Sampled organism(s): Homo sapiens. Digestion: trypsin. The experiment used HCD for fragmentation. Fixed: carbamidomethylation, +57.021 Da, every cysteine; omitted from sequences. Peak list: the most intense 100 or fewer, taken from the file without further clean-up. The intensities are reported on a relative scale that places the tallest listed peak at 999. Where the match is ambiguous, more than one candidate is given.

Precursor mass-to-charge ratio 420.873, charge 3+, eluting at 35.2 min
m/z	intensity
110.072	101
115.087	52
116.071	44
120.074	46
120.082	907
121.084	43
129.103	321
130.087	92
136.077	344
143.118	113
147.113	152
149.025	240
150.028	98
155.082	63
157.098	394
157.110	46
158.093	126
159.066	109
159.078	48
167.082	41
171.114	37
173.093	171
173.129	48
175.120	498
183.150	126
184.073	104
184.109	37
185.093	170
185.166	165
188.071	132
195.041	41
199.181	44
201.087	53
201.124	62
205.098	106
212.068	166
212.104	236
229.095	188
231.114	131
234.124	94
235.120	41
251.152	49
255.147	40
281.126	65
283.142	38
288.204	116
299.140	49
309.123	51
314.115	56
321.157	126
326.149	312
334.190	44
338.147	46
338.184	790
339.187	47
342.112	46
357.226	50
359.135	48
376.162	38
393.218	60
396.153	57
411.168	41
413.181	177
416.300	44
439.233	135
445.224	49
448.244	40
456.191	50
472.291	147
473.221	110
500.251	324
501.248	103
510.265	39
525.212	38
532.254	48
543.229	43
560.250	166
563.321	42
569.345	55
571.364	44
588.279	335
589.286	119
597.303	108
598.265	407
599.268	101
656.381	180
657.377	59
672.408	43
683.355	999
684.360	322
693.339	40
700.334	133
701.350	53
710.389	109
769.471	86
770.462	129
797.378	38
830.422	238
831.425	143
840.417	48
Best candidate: SPNNFLSYYR (prob. 99%)
Modified residues: none
Calculated mass: 1259.5935 Da
Explained intensity: 55%
From protein: G1/S-specific cyclin-D1 (CCND1, P24385)
Observed mass: 1259.597 Da
Stretches of unproven order: S1-P2
Matched peaks: 175.120 (y(1)) | 338.184 (y(2)) | 501.248 (y(3)) | 588.279 (y(4)) | 185.093 (b(2)) | 299.140 (b(3)) | 413.181 (b(4)) | 560.250 (b(5)) | 157.110 (y(1)-H2O) | 158.093 (y(1)-NH3) | 321.157 (y(2)-NH3) | 683.355 (y(5)-H2O) | 830.422 (y(6)-H2O) | 167.082 (b(2)-H2O) | 281.126 (b(3)-H2O) | 396.153 (b(4)-NH3) | 157.098 (a(2)) | 532.254 (a(5)) | 173.129 (int(LS-CO)) | 184.109 (int(PN-CO)) | 201.124 (int(LS)) | 212.104 (int(PN)) | 229.095 (int(NN)) | 326.149 (int(PNN)) | 376.162 (int(NNF)) | 473.221 (int(PNNF)) | 120.082 (imm. F) | 136.077 (imm. Y) | 121.084 (imm. F iso1) | 339.187 (y(2) iso1) | 589.286 (y(4) iso1) | 684.360 (y(5)-H2O iso1) | 831.425 (y(6)-H2O iso1)